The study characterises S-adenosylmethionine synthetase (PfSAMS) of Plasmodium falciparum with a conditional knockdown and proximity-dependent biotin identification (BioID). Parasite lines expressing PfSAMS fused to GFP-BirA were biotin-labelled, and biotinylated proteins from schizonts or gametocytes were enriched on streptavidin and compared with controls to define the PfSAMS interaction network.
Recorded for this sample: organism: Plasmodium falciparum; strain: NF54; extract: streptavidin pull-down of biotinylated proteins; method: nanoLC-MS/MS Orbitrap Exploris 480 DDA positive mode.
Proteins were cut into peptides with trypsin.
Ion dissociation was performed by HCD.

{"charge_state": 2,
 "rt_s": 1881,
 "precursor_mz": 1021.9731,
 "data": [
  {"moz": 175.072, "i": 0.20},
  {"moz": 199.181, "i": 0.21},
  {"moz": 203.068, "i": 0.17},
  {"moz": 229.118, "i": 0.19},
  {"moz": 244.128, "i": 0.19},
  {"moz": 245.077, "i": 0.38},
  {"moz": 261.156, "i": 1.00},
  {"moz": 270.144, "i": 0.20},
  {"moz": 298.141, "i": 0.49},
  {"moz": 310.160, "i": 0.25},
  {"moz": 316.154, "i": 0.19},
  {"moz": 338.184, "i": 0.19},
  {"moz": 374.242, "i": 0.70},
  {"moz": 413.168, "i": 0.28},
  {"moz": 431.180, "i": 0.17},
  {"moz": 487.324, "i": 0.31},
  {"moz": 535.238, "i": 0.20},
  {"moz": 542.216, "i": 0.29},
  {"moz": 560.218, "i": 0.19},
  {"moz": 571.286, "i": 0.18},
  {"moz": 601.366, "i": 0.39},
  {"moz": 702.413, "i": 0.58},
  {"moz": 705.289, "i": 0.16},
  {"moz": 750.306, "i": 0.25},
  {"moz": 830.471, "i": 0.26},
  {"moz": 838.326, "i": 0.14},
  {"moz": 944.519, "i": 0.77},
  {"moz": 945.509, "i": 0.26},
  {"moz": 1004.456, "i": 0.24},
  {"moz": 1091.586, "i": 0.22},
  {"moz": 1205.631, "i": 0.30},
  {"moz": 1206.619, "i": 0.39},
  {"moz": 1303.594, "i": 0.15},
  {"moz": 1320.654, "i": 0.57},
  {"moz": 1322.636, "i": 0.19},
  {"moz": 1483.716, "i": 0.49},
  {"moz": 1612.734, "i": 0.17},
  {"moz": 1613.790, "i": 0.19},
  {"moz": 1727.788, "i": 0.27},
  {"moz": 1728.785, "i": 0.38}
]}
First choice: N[Deamidated]SIDEYDNFNQTNLLNK [confident]
Mods: deamidation on N1
Mass error: +4.3 ppm
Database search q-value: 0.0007
Observed mass: 2041.932 Da
Stretches of unproven order: N1-S2, N16-K17
Peak labels:
* 261.156 = y2
* 374.242 = y3
* 487.324 = y4
* 601.366 = y5
* 702.413 = y6
* 830.471 = y7
* 944.519 = y8
* 1091.586 = y9
* 1205.631 = y10
* 1320.654 = y11
* 1483.716 = y12
* 1612.734 = y13
* 1727.788 = y14
* 203.068 = b2
* 316.154 = b3
* 431.180 = b4
* 560.218 = b5
* 244.128 = y2-NH3
* 298.141 = b3-H2O
* 413.168 = b4-H2O
* 542.216 = b5-H2O
* 175.072 = a2
* 229.118 = int ID
* 245.077 = int DE
* 1728.785 = y14 isotope